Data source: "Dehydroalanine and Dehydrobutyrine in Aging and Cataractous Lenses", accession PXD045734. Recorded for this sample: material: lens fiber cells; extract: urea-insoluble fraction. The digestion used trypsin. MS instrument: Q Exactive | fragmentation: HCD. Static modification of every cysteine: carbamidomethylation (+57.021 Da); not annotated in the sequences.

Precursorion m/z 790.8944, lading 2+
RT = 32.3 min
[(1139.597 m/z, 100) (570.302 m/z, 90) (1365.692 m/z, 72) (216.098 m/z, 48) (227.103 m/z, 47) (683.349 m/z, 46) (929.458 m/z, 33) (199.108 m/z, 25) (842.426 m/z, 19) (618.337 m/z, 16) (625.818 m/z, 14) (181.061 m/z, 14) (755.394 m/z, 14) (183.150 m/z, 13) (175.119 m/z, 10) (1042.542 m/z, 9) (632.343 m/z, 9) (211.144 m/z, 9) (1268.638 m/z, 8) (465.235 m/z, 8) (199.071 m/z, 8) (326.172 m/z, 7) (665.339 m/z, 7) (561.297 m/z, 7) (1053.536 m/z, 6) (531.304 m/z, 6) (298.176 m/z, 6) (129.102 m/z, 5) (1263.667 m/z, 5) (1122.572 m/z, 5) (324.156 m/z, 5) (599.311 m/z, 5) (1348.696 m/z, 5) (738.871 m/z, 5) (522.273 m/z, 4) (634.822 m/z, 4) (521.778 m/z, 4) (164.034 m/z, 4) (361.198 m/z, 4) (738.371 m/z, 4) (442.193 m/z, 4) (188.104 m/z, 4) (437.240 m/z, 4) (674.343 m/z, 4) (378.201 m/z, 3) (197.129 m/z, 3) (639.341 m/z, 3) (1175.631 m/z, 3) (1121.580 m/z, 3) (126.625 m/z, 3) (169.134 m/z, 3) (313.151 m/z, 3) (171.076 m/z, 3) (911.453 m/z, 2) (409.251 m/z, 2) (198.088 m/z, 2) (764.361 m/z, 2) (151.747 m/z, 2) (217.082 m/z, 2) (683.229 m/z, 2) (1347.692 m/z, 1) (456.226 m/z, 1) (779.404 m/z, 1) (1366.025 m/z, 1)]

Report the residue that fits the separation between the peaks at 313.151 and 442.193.
The observed gap, 129.042, agrees with the residue mass of glutamate (E), 129.043.

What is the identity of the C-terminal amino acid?
R, arginine.

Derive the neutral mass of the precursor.
Mass (neutral) 1579.774 Da, computed as (m/z − 1.00728) × 2.

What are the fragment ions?
y1 175.119; y2 361.198; y4 531.304; y5 618.337; y6 755.394; y7 842.426; y8 929.458; y8^2 465.235; y9 1042.542; y9^2 521.778; y10 1139.597; y10^2 570.302; y11 1268.638; y11^2 634.822; y12 1365.692; y12^2 683.349; b2 216.098; b3 313.151; b4 442.193; y6-17 738.371; y8-18 911.453; y8-18^2 456.226; y10-18 1121.580; y10-17 1122.572; y10-18^2 561.297; y11-18^2 625.818; y12-18 1347.692; y12-18^2 674.343; y13-17^2 738.871; b2-18 198.088; b2-17 199.071; a2 188.104; internal PL-28 183.150; internal PE-28 199.108; internal PL 211.144; internal PE 227.103; internal PLS 298.176; internal PEP 324.156; internal PEPL 437.240

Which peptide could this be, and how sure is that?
{"SQPEPLSSHSGLWR": "99%"}

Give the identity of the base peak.
The ion y10 accounts for m/z 1139.597: the last 10 residues (PLSSHSGLWR), charge 1+.